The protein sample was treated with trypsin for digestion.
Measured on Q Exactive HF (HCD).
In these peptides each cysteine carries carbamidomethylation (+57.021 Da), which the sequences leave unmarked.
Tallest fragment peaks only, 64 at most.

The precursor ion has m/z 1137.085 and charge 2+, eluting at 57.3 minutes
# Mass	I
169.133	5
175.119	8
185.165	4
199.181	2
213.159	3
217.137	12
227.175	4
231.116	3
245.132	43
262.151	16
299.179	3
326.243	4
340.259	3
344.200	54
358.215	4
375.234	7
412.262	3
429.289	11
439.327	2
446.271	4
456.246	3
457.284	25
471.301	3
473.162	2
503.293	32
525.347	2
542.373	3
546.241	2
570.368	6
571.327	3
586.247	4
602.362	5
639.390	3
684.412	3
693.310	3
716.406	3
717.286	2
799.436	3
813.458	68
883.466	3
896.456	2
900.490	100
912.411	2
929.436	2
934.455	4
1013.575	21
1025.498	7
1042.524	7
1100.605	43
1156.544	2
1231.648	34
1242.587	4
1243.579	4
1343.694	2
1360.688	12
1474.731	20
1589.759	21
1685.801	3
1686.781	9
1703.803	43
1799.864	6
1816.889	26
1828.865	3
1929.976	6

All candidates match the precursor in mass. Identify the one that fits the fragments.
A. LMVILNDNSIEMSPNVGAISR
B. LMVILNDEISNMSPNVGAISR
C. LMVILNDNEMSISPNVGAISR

The answer is C. Matched fragment ions of the b and y series: 21 for A, 20 for B and 25 for C.

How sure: 99%
Fragment annotation:
175.119  y1+
185.165  int VI-CO
199.181  int IL-CO
213.159  int VI
217.137  a2+
227.175  int IL
231.116  int MV
245.132  b2+
262.151  y2+
326.243  int VIL
344.200  b3+
375.234  y3+
429.289  a4+
446.271  y4+
456.246  int ILND
457.284  b4+
473.162  int NDNE
503.293  y5+
542.373  a5+
570.368  b5+
602.362  y6+
684.412  b6+
716.406  y7+
799.436  b7+
813.458  y8+
883.466  y9-NH3+
896.456  b8-NH3+
900.490  y9+
1013.575  y10+
1025.498  b9-NH3+
1042.524  b9+
1100.605  y11+
1156.544  b10-NH3+
1231.648  y12+
1242.587  b11-H2O+
1243.579  b11-NH3+
1360.688  y13+
1474.731  y14+
1589.759  y15+
1685.801  y16-H2O+
1686.781  y16-NH3+
1703.803  y16+
1799.864  y17-NH3+
1816.889  y17+
1929.976  y18+